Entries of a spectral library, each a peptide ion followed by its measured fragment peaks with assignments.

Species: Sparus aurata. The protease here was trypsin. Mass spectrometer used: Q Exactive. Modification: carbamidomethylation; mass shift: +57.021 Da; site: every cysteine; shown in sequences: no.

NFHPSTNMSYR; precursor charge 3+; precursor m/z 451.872
102.055 7
104.053 39 Imm-M
110.071 50 Imm-H
120.080 11 Imm-F
129.102 20
131.081 7
136.075 17 Imm-Y
143.117 8
145.097 8
155.081 7
157.096 24
158.092 13 y1-NH3
159.076 7
173.091 9
173.128 100
175.118 69 y1
185.164 18
198.086 26
201.122 58
213.159 7
216.097 16
223.107 12
234.122 6 a2
235.118 8
249.097 7
251.149 8
267.107 7
268.107 6
285.133 11
287.170 7
314.206 17
321.154 8 y2-NH3
338.180 44 y2
347.165 12
363.197 11
365.122 12
381.165 12 b3-H2O
399.175 23 b3
405.712 26
425.212 93 y3
446.234 9
462.265 12
470.234 7
473.245 6
491.255 58
519.768 13
555.287 8
556.252 30 y4
560.276 36
590.323 68
598.801 8
618.302 10
627.312 25
653.268 7 y5-NH3
670.294 10 y5
673.359 39
703.406 82
765.328 7
790.312 7
798.349 7 b7
810.417 34
938.399 8 y8-NH3
939.464 30
955.425 11 y8
How sure: 99%

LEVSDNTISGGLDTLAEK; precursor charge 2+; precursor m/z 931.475
129.102 16 y1-H2O
136.965 11
147.113 18 y1
149.206 15
154.394 17
196.443 16
201.375 12
215.139 33 a2
243.133 59 b2
249.284 12
268.803 13
290.762 11
292.011 15
298.140 16
322.186 24
347.190 23 y3
408.015 13
430.191 15
460.276 16 y4
464.008 16
502.275 14
503.917 13
561.321 18 y5
574.792 16
785.787 19
903.480 20 y9
990.507 100 y10
1103.592 44 y11
1318.690 18 y13
1520.762 23 y15
1540.769 26
1661.828 17
How sure: 99%

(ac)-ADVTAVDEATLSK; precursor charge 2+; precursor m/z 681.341
102.055 14 Imm-E
110.071 22
114.055 34 b1
120.080 25
129.102 37 y1-H2O
130.086 20 y1-NH3
136.075 29
143.117 14
147.112 33 y1
159.112 54
171.148 24
173.091 15 int. TA
173.128 17 int. VT-CO
175.118 17
183.112 17 int. VT-H2O
187.107 49 int. DV-CO
199.143 13
200.138 34
201.122 32 int. VT
215.102 14 int. DV
215.138 19 int. TL
217.081 15
228.133 32
229.081 72 b2
229.117 14
234.144 35 y2
270.107 11
298.138 26 int. DVT-H2O
300.154 70 a3
314.169 27
316.112 11 int. DEA
316.149 18 int. DVT
328.148 71 b3
347.227 25 y3
384.150 10
399.149 17
411.185 100 b4-H2O
417.159 13 int. DEAT
429.196 43 b4
441.198 22
441.531 12
448.274 37 y4
482.223 64 b5-H2O
500.234 11 b5
512.232 11
519.312 24 y5
530.772 12
544.270 12
578.327 23
631.349 11
648.287 10
648.351 27 y6
661.291 12
693.324 16
696.811 10
763.379 64 y7
821.387 21
862.447 70 y8
888.476 15
933.483 65 y9
971.528 14
1034.530 91 y10
1060.538 23
1162.580 15
How sure: 99%